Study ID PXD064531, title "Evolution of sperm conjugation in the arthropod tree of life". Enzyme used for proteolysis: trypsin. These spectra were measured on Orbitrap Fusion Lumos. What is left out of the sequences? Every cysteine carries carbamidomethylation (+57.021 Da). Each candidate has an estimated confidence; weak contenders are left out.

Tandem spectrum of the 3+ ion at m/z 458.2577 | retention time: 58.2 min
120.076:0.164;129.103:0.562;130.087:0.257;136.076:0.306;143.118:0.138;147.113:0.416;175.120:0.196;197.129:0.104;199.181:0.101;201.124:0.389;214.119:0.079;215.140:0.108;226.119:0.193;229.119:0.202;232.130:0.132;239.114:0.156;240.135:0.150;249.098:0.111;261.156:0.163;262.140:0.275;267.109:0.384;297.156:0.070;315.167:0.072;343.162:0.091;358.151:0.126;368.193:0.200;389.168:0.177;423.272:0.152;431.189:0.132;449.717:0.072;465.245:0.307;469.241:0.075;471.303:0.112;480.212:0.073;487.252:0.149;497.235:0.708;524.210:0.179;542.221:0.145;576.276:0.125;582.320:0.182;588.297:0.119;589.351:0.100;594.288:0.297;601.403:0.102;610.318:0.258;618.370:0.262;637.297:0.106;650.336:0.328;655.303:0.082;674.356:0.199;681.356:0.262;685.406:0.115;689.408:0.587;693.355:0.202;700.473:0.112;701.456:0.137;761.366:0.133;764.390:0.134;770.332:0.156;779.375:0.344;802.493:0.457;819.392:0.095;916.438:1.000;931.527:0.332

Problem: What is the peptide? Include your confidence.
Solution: VEGGVEIAFKPAR
Confidence in the match: 99%

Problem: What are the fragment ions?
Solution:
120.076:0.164 unassigned;129.103:0.562 unassigned;130.087:0.257 unassigned;136.076:0.306 unassigned;143.118:0.138 unassigned;147.113:0.416 unassigned;175.120:0.196 y(1);197.129:0.104 unassigned;199.181:0.101 unassigned;201.124:0.389 a(2);214.119:0.079 unassigned;215.140:0.108 unassigned;226.119:0.193 unassigned;229.119:0.202 b(2);232.130:0.132 unassigned;239.114:0.156 unassigned;240.135:0.150 unassigned;249.098:0.111 unassigned;261.156:0.163 unassigned;262.140:0.275 unassigned;267.109:0.384 unassigned;297.156:0.070 unassigned;315.167:0.072 a(4);343.162:0.091 b(4);358.151:0.126 unassigned;368.193:0.200 unassigned;389.168:0.177 unassigned;423.272:0.152 unassigned;431.189:0.132 unassigned;449.717:0.072 unassigned;465.245:0.307 unassigned;469.241:0.075 unassigned;471.303:0.112 y(4);480.212:0.073 unassigned;487.252:0.149 unassigned;497.235:0.708 unassigned;524.210:0.179 unassigned;542.221:0.145 unassigned;576.276:0.125 unassigned;582.320:0.182 unassigned;588.297:0.119 unassigned;589.351:0.100 unassigned;594.288:0.297 unassigned;601.403:0.102 unassigned;610.318:0.258 unassigned;618.370:0.262 y(5);637.297:0.106 unassigned;650.336:0.328 unassigned;655.303:0.082 unassigned;674.356:0.199 unassigned;681.356:0.262 unassigned;685.406:0.115 unassigned;689.408:0.587 y(6);693.355:0.202 unassigned;700.473:0.112 unassigned;701.456:0.137 unassigned;761.366:0.133 unassigned;764.390:0.134 unassigned;770.332:0.156 unassigned;779.375:0.344 unassigned;802.493:0.457 y(7);819.392:0.095 unassigned;916.438:1.000 unassigned;931.527:0.332 y(8)
Likely also present: HETSSLDK/2 at m/z 458.72, with y(1) 147.113, y(2) 262.140, b(2) 267.109, b(5) 542.221, y(6) 650.336, b(6) 655.303, b(7) 770.332, y(7) 779.375